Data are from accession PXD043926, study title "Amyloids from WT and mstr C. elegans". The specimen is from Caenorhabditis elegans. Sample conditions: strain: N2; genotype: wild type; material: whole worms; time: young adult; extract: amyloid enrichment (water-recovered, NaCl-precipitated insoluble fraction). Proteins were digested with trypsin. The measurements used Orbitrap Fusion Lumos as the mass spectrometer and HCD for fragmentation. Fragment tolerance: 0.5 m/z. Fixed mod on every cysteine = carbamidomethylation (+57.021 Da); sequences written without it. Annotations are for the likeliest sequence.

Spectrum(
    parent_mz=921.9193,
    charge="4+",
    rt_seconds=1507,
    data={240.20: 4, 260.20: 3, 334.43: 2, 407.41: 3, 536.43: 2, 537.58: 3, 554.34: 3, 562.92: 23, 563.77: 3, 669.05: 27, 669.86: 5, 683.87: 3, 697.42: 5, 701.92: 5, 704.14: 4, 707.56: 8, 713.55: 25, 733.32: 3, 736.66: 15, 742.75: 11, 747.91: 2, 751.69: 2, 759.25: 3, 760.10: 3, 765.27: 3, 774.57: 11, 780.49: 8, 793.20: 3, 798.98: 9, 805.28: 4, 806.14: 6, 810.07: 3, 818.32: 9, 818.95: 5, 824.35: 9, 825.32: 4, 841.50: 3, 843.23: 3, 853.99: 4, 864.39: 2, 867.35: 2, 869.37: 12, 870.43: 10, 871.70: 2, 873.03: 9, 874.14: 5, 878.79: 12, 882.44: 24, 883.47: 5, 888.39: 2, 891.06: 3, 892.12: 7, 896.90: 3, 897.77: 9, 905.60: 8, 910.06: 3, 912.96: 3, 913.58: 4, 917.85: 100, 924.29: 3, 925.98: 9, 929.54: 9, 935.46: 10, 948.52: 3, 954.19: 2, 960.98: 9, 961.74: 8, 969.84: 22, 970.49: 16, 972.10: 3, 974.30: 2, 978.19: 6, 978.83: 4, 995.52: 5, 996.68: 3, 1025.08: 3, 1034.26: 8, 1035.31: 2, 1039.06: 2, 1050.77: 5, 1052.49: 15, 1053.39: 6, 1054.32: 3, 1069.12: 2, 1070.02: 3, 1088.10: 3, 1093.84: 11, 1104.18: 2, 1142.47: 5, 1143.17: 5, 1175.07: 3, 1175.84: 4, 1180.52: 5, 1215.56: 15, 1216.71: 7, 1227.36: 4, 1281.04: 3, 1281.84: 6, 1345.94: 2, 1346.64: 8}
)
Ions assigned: 260.20 y2+ +LK, 536.43 y4+ +EF, 882.44 y7+ +GCE, 1052.49 y9+ +GI, 1215.56 y10+ +Y, 1346.64 y11+ +M, 1175.07 y21++, 1281.04 y23++ +PD, 562.92 b9++, 669.05 b11++ +PD, 905.60 b16++, 969.84 b17++ +E, 1034.26 b18++ +K, 713.55 b19+++ +A, 780.49 b21+++ +SN, 824.35 b22+++ +M, 935.46 b25+++ +YGI, 1093.84 b29+++, 864.39 y7-H2O+, 960.98 b17-H2O++, 774.57 y13++ or b21-H2O+++, 897.77 y24+++ or b24+++, 917.85 p-H2O++++, 883.47 y7+ M+1, 1053.39 y9+ M+1, 1216.71 y10+ M+1
Leading candidate: QRPREEQAEPDGTDEAEKASNMYGIGCEEFLK
Confidence: high
Modified residues: only the fixed ones | Precursor mass error: +0.3 ppm | Source protein: Myosin-4 (unc-54, P02566) | Precursor neutral mass: 3683.648 Da